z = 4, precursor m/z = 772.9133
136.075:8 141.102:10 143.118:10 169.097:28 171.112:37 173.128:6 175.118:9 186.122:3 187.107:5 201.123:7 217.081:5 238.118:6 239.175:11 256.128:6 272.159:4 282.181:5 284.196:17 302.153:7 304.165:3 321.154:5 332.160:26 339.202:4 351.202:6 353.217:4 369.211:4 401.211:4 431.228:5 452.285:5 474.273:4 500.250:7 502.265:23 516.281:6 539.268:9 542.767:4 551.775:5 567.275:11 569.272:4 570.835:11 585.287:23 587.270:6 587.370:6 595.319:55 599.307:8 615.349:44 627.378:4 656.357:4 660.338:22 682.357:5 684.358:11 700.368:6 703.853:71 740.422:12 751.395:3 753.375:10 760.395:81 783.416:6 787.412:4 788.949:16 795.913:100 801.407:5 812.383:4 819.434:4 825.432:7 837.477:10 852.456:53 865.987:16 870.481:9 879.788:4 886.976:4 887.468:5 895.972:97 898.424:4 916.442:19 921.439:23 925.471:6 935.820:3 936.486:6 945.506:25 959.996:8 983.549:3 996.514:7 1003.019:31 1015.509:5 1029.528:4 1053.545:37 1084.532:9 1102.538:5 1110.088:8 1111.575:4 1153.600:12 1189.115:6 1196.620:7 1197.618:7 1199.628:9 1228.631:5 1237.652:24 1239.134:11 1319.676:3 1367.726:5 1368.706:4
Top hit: VALPAYPASLTDVSLALSELRPNDSGIYR [secure]
Mods: none
Elemental formula: C138H222N36O44
Error: +0.0 ppm
Protein match: Brevican core protein (BCAN, Q96GW7)
Position in protein: 108-136
Peaks accounted for:
136.075	immonium Y
141.102	internal-PA-CO
143.118	a2
169.097	internal-PA
171.112	b2
173.128	internal-SL-CO
175.118	y1
187.107	internal-VS
201.123	internal-SL
217.081	internal-TD
238.118	internal-PAS-H2O
256.128	internal-PAS
272.159	internal-ASL
282.181	internal-ALP
284.196	b3
321.154	y2-NH3
332.160	internal-PAY
353.217	internal-ALPA
369.211	internal-PASL
452.285	b5
500.250	internal-PAYPA
585.287	internal-PASLTD
595.319	y5
615.349	b6
660.338	y11^2
703.853	y12^2
751.395	y13-H2O^2
760.395	y13^2
795.913	y14^2
825.432	y23^3
852.456	y15^2
879.788	y24^3
895.972	y16^2
921.439	y8
935.820	y26^3
945.506	y17^2
983.549	b10
1003.019	y18^2
1053.545	y19^2
1110.088	y20^2
1153.600	y21^2
1189.115	y22^2
1199.628	b12
1228.631	y23-H2O^2
1237.652	y23^2
1319.676	y11
1367.726	b14-H2O

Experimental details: Origin (species): Homo sapiens. Digestion: trypsin. Fragmentation used: HCD.